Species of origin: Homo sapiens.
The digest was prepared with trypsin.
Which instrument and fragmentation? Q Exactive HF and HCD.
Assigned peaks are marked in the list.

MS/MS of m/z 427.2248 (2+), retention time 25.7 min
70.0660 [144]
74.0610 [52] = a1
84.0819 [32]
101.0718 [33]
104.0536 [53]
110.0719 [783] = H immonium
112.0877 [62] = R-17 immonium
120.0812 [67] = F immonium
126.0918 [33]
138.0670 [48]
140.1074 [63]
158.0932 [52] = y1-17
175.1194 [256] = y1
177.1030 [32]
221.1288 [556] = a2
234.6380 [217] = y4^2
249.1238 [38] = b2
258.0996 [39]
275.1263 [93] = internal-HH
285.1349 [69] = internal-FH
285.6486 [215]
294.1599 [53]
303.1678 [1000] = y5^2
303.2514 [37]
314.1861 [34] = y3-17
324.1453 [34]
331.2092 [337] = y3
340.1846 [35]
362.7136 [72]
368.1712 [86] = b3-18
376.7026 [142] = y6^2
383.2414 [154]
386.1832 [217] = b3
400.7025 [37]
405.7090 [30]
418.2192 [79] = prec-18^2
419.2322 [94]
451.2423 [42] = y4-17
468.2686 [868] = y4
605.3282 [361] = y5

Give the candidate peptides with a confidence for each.
TFHHGVR (99%)

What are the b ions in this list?
b2 and b3.